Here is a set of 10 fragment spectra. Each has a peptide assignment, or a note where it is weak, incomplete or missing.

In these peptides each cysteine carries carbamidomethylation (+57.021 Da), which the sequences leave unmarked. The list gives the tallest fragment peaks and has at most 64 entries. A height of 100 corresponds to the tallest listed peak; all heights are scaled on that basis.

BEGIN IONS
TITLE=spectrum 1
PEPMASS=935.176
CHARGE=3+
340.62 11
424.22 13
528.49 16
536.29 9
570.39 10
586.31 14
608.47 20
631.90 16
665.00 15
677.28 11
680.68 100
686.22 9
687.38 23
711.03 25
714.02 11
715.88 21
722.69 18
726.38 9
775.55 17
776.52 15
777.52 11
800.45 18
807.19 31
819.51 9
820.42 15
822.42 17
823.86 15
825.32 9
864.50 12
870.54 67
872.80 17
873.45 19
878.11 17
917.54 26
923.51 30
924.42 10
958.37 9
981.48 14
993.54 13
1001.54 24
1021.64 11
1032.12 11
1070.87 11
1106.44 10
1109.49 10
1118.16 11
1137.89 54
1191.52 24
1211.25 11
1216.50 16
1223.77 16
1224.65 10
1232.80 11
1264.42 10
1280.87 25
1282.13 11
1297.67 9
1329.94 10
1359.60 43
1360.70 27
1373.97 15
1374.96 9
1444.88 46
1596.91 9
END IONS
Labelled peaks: 680.68 is y14++, 687.38 is b15++ or b7-H2O, 711.03 is y7, 714.02 is b16-H2O++, 715.88 is y15++, 726.38 is y8-H3PO4, 807.19 is b18++, 917.54 is b10-NH3 or b21-H2O++, 981.48 is b22-H2O++, 1106.44 is b12, 1191.52 is y12, 1282.13 is y28++, 1359.60 is y14, 1360.70 is y14 isotope, 1444.88 is b16
First choice: IKPVVPAATGTAPAVAPAPAAQLPS[Phospho]AASAK (55%); alternatively IKPVVPAATGTAPAVAPAPAAQLPSAAS[Phospho]AK (35%)
These differ only in where the modification sits.

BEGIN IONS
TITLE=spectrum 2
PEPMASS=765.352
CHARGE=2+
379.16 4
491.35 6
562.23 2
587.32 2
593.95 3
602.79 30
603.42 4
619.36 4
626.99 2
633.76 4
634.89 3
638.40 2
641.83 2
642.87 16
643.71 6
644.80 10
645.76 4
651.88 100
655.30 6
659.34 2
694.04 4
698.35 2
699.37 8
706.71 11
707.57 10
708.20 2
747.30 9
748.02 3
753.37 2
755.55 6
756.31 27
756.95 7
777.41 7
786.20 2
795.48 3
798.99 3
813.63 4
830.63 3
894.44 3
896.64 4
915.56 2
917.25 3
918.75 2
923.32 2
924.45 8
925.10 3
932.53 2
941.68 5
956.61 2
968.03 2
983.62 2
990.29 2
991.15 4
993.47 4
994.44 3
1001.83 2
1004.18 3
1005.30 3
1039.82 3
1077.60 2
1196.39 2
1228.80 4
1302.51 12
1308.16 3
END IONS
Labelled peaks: 491.35 is y5, 562.23 is y6, 602.79 is y13-H3PO4++, 619.36 is y7, 642.87 is y13-H2O++, 651.88 is y13++, 655.30 is b6-H3PO4, 659.34 is y14-H3PO4++, 753.37 is b6, 756.31 is prec-H2O++, 777.41 is y9, 924.45 is y10, 993.47 is y11-H3PO4, 1196.39 is b12-NH3, 1302.51 is y13
First choice: NLPNS[Phospho]FGTGASSIGK (99%)

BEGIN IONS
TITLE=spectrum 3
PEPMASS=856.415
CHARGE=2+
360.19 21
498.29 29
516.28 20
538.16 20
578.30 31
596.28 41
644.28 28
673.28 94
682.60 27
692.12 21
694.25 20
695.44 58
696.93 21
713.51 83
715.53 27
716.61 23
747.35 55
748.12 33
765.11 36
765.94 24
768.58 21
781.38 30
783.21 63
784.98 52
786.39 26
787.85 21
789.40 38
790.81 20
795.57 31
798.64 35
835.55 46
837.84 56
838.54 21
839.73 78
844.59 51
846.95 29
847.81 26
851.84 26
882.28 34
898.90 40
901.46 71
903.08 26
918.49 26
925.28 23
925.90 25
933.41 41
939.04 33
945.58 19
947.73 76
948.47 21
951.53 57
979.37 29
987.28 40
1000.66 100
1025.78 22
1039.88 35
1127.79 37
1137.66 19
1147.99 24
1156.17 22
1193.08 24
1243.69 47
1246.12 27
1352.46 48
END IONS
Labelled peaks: 360.19 is y4, 498.29 is y6-H2O, 516.28 is y6, 538.16 is b5-H2O, 644.28 is y8, 694.25 is b7-H2O, 713.51 is b8-H3PO4, 715.53 is y9, 844.59 is y10, 901.46 is y11, 979.37 is b10-H2O, 1000.66 is y12, 1243.69 is y15, 1352.46 is b15
First choice: S[Phospho]TSLSGVVGEAGAGVGVGK (65%); alternatively ST[Phospho]SLSGVVGEAGAGVGVGK (20%); alternatively STS[Phospho]LSGVVGEAGAGVGVGK (15%)
These differ only in where the modification sits.

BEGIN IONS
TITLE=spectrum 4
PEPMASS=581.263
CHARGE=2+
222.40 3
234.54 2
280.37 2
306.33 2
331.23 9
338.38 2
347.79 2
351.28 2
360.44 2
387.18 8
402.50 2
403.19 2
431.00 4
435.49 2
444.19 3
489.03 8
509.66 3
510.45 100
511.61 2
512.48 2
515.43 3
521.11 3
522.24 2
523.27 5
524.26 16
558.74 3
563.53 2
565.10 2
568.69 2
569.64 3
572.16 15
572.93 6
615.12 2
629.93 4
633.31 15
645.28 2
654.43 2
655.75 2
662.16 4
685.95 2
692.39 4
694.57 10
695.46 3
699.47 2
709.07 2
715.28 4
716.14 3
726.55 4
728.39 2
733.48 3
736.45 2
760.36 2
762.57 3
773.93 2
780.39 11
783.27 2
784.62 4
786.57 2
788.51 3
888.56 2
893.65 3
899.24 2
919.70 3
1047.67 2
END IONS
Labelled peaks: 331.23 is y3, 572.16 is prec-H2O++, 633.31 is y7, 662.16 is b7-H3PO4, 733.48 is b8-H3PO4, 760.36 is b7, 780.39 is y8, 893.65 is y9
First choice: TS[Phospho]LFGSSAPSK (60%); alternatively T[Phospho]SLFGSSAPSK (40%)
These differ only in where the modification sits.

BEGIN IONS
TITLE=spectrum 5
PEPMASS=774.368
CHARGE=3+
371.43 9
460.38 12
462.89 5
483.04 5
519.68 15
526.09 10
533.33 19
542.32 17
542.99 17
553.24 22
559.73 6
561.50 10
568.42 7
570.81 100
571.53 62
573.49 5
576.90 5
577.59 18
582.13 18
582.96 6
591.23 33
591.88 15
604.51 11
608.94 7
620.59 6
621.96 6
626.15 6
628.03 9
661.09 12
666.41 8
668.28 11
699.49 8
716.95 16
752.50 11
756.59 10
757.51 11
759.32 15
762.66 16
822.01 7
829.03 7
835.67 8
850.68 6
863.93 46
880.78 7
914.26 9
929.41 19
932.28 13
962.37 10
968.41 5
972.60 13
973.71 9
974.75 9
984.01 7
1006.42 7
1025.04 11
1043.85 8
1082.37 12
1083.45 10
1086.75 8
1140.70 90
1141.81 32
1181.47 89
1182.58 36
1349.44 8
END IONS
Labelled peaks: 460.38 is y4, 561.50 is y5, 570.81 is y11++, 591.23 is b11++ or b12-H3PO4++, 620.59 is y12++, 666.41 is b13-H2O++, 752.50 is b6, 762.66 is y7, 968.41 is b8, 972.60 is y9, 973.71 is y9 isotope, 1025.04 is b21-H3PO4++, 1043.85 is y10, 1082.37 is b10, 1083.45 is b10 isotope, 1140.70 is y11, 1141.81 is y11 isotope, 1181.47 is b11, 1182.58 is b11 isotope
First choice: RNTS[Phospho]NVDTGGVPAPLNSTPSTR (50%); alternatively RNT[Phospho]SNVDTGGVPAPLNSTPSTR (30%); alternatively RNTSNVDT[Phospho]GGVPAPLNSTPSTR (20%)
These differ only in where the modification sits.

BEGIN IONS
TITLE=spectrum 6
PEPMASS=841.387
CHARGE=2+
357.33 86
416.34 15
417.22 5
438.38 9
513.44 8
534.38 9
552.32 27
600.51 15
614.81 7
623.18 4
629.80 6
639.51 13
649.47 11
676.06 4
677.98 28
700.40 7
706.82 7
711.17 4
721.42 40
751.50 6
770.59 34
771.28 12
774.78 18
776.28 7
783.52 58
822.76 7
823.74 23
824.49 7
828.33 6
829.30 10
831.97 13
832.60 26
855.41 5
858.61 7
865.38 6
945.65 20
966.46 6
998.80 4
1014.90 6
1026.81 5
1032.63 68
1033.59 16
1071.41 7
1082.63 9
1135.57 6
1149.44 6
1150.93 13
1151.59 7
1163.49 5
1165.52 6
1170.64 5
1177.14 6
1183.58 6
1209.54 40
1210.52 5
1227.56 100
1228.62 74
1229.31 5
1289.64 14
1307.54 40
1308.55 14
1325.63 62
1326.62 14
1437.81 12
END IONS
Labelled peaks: 357.33 is y3, 438.38 is y4-H2O, 513.44 is y5, 552.32 is b7-H3PO4, 600.51 is y6, 639.51 is b8-H3PO4, 649.47 is y13-H3PO4++, 677.98 is y14-H3PO4++, 721.42 is y15-H3PO4++, 770.59 is y15++, 832.60 is prec-H2O++, 855.41 is b10-H3PO4, 858.61 is y8, 945.65 is y9, 1032.63 is y10, 1033.59 is y10 isotope, 1071.41 is b12-H3PO4, 1082.63 is b11, 1151.59 is b12-H2O, 1227.56 is b14-H3PO4, 1307.54 is b14-H2O, 1308.55 is b14-H2O isotope, 1325.63 is b14, 1326.62 is b14 isotope, 1437.81 is b16-H3PO4
First choice: AASGS[Phospho]PVSSEESGVPLK (95%); alternatively AAS[Phospho]GSPVSSEESGVPLK (5%)
These differ only in where the modification sits.

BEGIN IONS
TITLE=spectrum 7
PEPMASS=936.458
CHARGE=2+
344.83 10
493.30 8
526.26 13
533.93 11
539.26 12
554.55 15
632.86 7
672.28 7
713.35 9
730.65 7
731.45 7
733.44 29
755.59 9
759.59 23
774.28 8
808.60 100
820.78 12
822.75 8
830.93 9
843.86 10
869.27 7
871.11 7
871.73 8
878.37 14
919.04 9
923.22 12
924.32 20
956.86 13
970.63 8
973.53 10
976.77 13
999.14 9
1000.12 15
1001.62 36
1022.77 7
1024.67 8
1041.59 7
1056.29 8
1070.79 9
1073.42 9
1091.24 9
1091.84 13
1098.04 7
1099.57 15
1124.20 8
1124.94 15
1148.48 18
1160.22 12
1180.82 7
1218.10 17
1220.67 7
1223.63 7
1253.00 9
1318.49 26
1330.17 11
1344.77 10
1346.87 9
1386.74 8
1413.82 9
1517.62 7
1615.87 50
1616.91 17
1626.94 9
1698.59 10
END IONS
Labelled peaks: 526.26 is y4, 554.55 is b6, 733.44 is y7-H3PO4, 774.28 is y6, 808.60 is y15++, 871.73 is b9, 1001.62 is y9, 1024.67 is b11-NH3, 1041.59 is b11, 1148.48 is y10, 1220.67 is y12-H3PO4, 1318.49 is y12, 1346.87 is b14, 1413.82 is y13-H2O, 1517.62 is y15-H3PO4, 1615.87 is y15, 1616.91 is y15 isotope, 1626.94 is b16
First choice: NAAPSIGLFGLGTM[Oxidation]S[Phospho]IAR (90%); alternatively NAAPSIGLFGLGT[Phospho]M[Oxidation]SIAR (10%)
These differ only in where the modification sits.

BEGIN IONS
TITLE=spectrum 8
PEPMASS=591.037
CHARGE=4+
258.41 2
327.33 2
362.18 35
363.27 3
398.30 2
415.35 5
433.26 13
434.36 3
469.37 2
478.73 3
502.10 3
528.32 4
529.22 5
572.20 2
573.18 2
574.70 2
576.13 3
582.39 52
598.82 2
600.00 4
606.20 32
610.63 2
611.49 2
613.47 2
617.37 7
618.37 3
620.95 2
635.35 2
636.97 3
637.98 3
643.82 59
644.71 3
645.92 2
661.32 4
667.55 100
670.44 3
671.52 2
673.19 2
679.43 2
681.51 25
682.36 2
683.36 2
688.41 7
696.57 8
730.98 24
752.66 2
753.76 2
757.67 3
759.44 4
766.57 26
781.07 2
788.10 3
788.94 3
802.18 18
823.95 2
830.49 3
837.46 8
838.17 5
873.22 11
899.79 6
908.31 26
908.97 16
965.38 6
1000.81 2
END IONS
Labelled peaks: 362.18 is y3, 363.27 is y3 isotope, 433.26 is y4, 434.36 is y4 isotope, 528.32 is y5-H2O, 574.70 is b11++, 617.37 is y6, 618.37 is y6 isotope, 670.44 is y7-H2O, 681.51 is b14++, 688.41 is y7, 730.98 is b15++, 759.44 is y8, 766.57 is b16++, 802.18 is b17++, 830.49 is y9, 837.46 is b18++, 873.22 is b19++, 908.31 is b20++
First choice: LPSAGHM[Oxidation]DAAT[Phospho]AAAVAAAAALASQK (55%); alternatively LPS[Phospho]AGHM[Oxidation]DAATAAAVAAAAALASQK (40%)
These differ only in where the modification sits.

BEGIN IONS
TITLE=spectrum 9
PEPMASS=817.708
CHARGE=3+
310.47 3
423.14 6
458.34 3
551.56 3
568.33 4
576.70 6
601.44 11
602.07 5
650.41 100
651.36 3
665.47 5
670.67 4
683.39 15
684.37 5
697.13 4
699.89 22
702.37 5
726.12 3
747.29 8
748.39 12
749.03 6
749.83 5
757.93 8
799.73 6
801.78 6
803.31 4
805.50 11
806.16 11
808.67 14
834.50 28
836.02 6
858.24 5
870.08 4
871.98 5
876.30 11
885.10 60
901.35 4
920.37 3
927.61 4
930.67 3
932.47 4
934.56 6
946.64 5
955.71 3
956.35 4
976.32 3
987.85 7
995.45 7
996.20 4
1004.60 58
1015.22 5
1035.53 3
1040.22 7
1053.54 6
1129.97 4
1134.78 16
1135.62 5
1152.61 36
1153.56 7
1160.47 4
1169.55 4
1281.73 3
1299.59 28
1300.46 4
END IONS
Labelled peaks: 423.14 is y3, 601.44 is y11-H3PO4++, 650.41 is y11++, 683.39 is b8, 684.37 is b8 isotope, 699.89 is y12++, 803.31 is y7-H3PO4, 834.50 is y15++, 836.02 is y16-H3PO4++, 876.30 is y16-H2O++ or y16-NH3++, 885.10 is y16++, 901.35 is y7, 920.37 is y17++, 1004.60 is y19++, 1053.54 is b12, 1152.61 is b13, 1153.56 is b13 isotope, 1169.55 is y23++, 1299.59 is y11, 1300.46 is y11 isotope
First choice: LTSAAPAATPTAVPDDAS[Phospho]PDVTM[Oxidation]R (98%)

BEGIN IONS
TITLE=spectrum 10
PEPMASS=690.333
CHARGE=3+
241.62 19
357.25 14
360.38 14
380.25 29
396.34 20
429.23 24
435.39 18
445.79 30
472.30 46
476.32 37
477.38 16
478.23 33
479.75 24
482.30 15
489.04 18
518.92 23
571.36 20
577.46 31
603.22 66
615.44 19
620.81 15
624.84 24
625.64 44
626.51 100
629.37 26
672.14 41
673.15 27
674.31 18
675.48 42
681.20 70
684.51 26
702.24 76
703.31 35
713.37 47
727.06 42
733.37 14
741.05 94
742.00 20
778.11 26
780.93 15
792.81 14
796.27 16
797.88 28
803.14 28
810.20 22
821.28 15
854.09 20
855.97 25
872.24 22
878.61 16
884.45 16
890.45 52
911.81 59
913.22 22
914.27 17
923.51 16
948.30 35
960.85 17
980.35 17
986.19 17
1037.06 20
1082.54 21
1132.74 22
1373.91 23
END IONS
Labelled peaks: 445.79 is y8++, 476.32 is b5, 571.36 is b6-H2O, 702.24 is b7, 703.31 is b7 isotope, 741.05 is y14++, 854.09 is y16++, 890.45 is y8, 948.30 is b19++, 1373.91 is b14
First choice: AFSGLLIPGAAT[Phospho]PPGLSS[Phospho]PR (50%); alternatively AFSGLLIPGAAT[Phospho]PPGLS[Phospho]SPR (40%)
These differ only in where the modification sits.

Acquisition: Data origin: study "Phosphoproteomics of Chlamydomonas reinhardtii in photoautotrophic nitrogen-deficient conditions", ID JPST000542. The protease here was trypsin. These spectra were measured on LTQ Orbitrap. Fragments were measured at unit resolution, so match them within 0.5 m/z.